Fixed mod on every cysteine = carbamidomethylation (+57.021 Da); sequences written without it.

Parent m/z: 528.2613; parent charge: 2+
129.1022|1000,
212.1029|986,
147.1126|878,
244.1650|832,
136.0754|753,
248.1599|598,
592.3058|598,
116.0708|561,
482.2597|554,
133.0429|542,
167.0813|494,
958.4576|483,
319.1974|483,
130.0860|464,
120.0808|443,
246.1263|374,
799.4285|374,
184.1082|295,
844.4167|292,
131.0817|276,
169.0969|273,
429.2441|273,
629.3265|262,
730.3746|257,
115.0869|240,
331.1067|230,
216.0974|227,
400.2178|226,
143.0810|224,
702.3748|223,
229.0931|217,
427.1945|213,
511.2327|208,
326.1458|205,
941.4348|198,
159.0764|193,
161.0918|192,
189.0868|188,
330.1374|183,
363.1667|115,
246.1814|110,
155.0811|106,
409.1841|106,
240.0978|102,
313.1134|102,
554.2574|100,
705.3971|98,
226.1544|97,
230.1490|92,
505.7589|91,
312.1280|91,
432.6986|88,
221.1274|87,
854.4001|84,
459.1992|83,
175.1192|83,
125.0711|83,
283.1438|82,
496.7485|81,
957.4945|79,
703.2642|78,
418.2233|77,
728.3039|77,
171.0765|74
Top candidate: PNNTFYATK
ID confidence: confident, 99%
Chemical formula: C48H70N12O15 | Calculated monoisotopic mass: 1054.5084 Da | Error: -0.3 ppm | Bond coverage: 8 of 8 | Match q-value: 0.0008 | Precursor neutral mass: 1054.508 Da | Stretches of unproven order: none
Marked peaks: 147.1126 is y1 | 248.1599 is y2 | 319.1974 is y3 | 482.2597 is y4 | 629.3265 is y5 | 730.3746 is y6 | 844.4167 is y7 | 958.4576 is y8 | 212.1029 is b2 | 326.1458 is b3 | 427.1945 is b4 | 129.1022 is y1-H2O | 130.0860 is y1-NH3 | 230.1490 is y2-H2O | 941.4348 is y8-NH3 | 409.1841 is b4-H2O | 184.1082 is a2 | 216.0974 is int NT | 229.0931 is int NN | 312.1280 is int NNT-H2O | 330.1374 is int NNT | 363.1667 is int NTF | 120.0808 is Imm-F | 136.0754 is Imm-Y

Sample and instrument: The analysed material came from Homo sapiens. Sample conditions: strain: HepG2; material: cells; genotype: FLAG-tagged Fam20C overexpression; extract: anti-FLAG immunoprecipitation, in-gel digest. The proteins underwent trypsin digestion. Instrument: Q Exactive (fragmentation by HCD).